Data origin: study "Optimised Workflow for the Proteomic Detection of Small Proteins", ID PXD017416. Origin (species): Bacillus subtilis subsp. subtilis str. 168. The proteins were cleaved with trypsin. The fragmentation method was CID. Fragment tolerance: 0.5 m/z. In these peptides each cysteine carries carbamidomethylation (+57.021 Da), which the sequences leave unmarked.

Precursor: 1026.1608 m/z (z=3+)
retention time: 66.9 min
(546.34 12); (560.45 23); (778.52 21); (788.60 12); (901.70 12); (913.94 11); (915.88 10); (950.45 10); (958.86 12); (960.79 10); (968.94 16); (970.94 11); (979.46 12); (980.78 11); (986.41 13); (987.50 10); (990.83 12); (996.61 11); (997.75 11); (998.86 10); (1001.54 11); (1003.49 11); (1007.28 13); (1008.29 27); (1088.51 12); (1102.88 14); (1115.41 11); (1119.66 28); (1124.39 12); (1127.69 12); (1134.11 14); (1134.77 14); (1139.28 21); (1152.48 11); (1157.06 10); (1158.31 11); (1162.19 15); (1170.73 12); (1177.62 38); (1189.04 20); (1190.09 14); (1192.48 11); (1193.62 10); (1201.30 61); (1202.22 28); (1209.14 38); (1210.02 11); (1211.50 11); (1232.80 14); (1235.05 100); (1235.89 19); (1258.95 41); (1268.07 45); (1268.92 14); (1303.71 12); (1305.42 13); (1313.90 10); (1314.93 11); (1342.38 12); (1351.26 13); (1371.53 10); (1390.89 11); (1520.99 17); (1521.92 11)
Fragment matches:
m/z 546.34: y5
m/z 560.45: y10²⁺
m/z 979.46: b18²⁺
m/z 1001.54: b9 or y9-NH3
m/z 1088.51: b10
m/z 1102.88: y20²⁺
m/z 1119.66: y10
m/z 1152.48: b21²⁺
m/z 1232.80: y11
m/z 1303.71: y12
m/z 1342.38: b25-H2O²⁺
m/z 1351.26: b25²⁺
m/z 1390.89: y13
Best hit: TQDKATDLQSIQDEISALTDEIDGISNR [0.90]
Modified residues: none
Theoretical neutral mass: 3075.4844 Da
Precursor mass error: -7.7 ppm
Intensity explained: 17%
Backbone bonds with an ion: 9 of 27
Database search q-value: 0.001
Source protein: Flagellin (hag, P02968)
Organism: Bacillus subtilis
Specificity: one end was not made by the enzyme
Order taken from the database: T1-L8, Q9-S10, I11-I15, T19-E21, I22-D23, G24-I25, S26-R28